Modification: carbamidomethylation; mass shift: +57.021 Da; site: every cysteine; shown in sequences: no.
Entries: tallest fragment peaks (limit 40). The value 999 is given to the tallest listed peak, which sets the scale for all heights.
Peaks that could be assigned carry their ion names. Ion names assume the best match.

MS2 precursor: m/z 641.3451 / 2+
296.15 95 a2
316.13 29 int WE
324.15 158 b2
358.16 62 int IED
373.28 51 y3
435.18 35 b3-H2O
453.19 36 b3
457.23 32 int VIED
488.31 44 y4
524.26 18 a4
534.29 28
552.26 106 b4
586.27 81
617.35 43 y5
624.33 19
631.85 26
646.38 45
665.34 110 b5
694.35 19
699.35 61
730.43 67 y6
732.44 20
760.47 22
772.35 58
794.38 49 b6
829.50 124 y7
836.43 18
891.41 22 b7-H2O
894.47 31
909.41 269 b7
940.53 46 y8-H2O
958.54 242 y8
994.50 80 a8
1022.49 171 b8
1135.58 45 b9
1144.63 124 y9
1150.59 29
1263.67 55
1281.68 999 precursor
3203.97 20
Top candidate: HWEVIEDLIK
Confidence: firm
Molecular formula: C60H92N14O17 | Cleavages seen: 9 of 9 | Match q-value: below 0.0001 | Precursor neutral mass: 1280.676 Da | Stretches of unproven order: none

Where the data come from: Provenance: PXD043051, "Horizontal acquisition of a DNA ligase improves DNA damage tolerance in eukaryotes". Organism of origin: Adineta vaga. The sample: material: whole animal soluble protein extract. Protease for the digest: trypsin. Instrument = timsTOF Pro.